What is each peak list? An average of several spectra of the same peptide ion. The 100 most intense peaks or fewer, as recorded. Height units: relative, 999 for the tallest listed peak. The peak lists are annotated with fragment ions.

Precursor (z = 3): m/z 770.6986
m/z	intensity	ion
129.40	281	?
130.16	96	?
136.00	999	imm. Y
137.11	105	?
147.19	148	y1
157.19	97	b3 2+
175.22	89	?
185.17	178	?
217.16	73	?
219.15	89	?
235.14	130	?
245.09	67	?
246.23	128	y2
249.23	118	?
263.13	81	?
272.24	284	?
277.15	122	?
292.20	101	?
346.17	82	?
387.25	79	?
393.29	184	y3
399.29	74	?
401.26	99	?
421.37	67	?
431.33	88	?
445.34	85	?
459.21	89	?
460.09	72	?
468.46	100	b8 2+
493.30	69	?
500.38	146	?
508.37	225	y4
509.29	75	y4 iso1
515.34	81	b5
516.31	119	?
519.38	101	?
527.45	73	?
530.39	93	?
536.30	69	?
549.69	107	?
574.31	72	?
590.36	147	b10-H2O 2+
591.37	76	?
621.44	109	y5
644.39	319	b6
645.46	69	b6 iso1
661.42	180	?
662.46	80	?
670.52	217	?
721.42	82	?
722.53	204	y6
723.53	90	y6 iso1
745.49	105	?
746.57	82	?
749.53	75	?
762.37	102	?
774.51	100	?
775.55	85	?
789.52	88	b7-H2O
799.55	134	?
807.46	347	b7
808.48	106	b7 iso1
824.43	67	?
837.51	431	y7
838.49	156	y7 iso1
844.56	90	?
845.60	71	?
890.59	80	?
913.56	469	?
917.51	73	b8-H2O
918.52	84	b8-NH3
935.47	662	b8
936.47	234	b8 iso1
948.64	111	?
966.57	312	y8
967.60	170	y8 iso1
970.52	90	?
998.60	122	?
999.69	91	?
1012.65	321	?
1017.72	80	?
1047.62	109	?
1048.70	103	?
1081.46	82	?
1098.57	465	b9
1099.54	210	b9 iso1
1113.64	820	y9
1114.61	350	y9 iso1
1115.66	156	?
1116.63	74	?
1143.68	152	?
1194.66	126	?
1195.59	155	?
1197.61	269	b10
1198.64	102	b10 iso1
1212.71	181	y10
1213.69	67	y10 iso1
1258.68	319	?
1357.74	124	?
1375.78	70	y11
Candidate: KPSSDEYQYVFEDTIDFVK (prob. 0.99)
Elemental formula: C106H152N22O36
Monoisotopic mass: 2309.0740 Da
Bond coverage: 15 of 18

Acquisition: Organism: Zea mays. Note that fragmentation was by HCD. Fragment masses are of low resolution, good to about 0.5 m/z.